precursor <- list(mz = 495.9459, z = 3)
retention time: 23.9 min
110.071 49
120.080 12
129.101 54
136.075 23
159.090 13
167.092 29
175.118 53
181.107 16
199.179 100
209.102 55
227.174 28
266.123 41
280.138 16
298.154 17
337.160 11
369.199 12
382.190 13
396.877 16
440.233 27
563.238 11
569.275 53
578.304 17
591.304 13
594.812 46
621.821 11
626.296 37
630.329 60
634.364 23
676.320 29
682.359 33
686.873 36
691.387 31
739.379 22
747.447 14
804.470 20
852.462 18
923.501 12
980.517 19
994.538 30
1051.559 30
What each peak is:
175.118  y1
440.233  y3
626.296  y4
739.379  y5
852.462  y6
980.517  y7
1051.559  y8
594.812  y9++
396.877  y9+++
630.329  y10++
686.873  y11++
227.174  b2
634.364  b6
747.447  b7
621.821  y10-NH3++
199.179  a2
181.107  AH-CO internal
209.102  AH internal
266.123  QH internal
280.138  AHA internal
337.160  HAQ internal
110.071  immonium H
Best hit: IIAHAQLLE[Carbamidomethyl]QHR (confidence 40%); alternatively IIAHAQLLEQH[Carbamidomethyl]R (confidence 30%)
Measured neutral mass: 1484.816 Da

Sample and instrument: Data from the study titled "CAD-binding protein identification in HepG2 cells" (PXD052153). Sample origin: Homo sapiens. The proteins were cleaved with trypsin. MS instrument: Q Exactive | fragmentation: HCD.